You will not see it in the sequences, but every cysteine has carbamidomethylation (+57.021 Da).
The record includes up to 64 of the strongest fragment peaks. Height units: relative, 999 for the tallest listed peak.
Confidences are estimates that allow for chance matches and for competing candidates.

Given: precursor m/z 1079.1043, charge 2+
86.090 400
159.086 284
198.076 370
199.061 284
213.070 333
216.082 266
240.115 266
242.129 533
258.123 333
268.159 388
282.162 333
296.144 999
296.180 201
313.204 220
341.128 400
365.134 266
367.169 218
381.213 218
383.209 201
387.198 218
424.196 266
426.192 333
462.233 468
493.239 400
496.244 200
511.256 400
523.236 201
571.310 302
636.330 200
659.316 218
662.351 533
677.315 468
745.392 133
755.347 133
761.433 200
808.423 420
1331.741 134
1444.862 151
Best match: (-17.03)-QAIQSTTIAGETVIVSIWEK
Chance of being right: 90%
Modifications: cyclisation to pyroglutamate on the N-terminus | Theoretical neutral mass: 2156.1365 Da | Error: +26.7 ppm | Cleavages seen: 5 of 19 | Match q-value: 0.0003 | Protein match: (R,R)-butanediol dehydrogenase (bdhA, O34788)
Matched peaks: y_3 at 462.233; b_5-H2O at 493.239; b_5 at 511.256; y_5 at 662.351; y_6 at 761.433; b_8-H2O at 808.423; y_12 at 1331.741

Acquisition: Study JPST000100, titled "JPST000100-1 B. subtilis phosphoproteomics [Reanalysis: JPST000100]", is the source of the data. Sampled organism(s): Bacillus subtilis. The sample: extract: phosphopeptide enrichment. The digest was prepared with trypsin. Measurements were performed with TripleTOF 5600 as the instrument.